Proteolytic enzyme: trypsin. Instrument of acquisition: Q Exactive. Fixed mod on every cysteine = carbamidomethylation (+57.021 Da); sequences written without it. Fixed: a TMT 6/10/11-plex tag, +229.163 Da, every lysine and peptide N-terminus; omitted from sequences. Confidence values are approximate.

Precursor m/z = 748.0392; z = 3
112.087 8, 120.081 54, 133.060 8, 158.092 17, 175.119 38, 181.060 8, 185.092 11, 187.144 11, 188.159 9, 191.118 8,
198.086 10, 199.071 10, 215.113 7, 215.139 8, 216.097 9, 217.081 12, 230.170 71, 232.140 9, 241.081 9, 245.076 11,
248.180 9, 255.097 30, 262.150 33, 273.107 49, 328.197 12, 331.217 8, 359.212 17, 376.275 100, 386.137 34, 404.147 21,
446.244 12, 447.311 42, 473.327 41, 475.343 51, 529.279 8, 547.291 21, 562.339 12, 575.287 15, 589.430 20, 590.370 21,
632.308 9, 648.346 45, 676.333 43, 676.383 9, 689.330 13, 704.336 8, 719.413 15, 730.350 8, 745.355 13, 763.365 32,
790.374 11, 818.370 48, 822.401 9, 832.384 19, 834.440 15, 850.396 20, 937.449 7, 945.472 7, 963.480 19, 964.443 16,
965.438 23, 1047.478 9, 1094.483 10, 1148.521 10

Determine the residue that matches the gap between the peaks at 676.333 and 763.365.
The step is 87.032; serine (S) has residue mass 87.032 and matches it.

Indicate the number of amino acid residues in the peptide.
Peptide length = 16 residues.

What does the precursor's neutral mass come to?
Subtract 1.00728 from the m/z and multiply the result by 3: 2241.096 Da.

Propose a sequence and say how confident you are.
1. ESTESSNTTIEDEDVK: 99%

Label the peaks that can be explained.
  230.170 tag ion
  331.217 a1
  359.212 b1
  376.275 y1
  446.244 b2
  475.343 y2
  529.279 b3-H2O
  547.291 b3
  590.370 y3
  676.333 b4
  719.413 y4
  745.355 b5-H2O
  763.365 b5
  822.401 a6
  832.384 b6-H2O
  834.440 y5
  850.396 b6
  945.472 y6-H2O
  963.480 y6
  964.443 b7
  1047.478 b8-H2O
  1148.521 b9-H2O

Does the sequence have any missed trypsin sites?
Count: 0.

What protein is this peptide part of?
Calcium/calmodulin-dependent protein kinase type II subunit delta (CAMK2D, Q13557), residues 329 to 344.

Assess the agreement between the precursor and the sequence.
The theoretical m/z is 748.0373, which gives an error of +2.5 ppm.

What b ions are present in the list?
b1, b2, b3, b4, b5, b6 and b7.